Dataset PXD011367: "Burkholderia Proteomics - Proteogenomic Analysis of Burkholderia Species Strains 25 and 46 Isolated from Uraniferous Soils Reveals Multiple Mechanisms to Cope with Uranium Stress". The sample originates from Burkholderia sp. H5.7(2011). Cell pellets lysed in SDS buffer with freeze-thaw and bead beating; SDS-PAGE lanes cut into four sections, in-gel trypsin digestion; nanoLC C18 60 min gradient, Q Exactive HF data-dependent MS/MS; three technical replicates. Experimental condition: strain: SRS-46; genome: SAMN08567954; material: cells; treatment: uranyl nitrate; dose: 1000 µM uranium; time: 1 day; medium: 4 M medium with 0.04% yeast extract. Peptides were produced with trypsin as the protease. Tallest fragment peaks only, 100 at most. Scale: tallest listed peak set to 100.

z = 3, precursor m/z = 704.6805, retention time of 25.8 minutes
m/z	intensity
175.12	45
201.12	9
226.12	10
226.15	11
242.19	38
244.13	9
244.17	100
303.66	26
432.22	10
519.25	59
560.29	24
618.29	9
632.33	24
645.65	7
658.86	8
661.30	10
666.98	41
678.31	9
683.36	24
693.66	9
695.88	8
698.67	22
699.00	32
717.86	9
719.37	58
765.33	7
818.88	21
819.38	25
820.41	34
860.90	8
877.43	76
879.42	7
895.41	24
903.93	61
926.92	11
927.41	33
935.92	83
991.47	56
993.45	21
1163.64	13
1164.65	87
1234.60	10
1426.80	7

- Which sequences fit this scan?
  {"LKSM(+15.99)SDSLDKNGTSLSAADR": 0.99}

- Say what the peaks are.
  {"y1": 175.12, "y4": 432.22, "y5": 519.25, "y6": 632.33, "y7": 719.37, "y8": 820.41, "y9": 877.43, "y10": 991.47, "y11^2": 560.29, "y12": 1234.60, "y14^2": 717.86, "y16^2": 818.88, "y18^2": 935.92, "y19^3": 666.98, "b2": 242.19, "b6": 678.31, "b7": 765.33, "b9": 993.45, "b11^2": 618.29, "y18-CH4SO^2": 903.93, "y18-H2O^2": 926.92, "y18-NH3^2": 927.41, "parent-H2O^3": 698.67, "parent-NH3^3": 699.00, "int SL": 201.12, "y16^2 isotope": 819.38}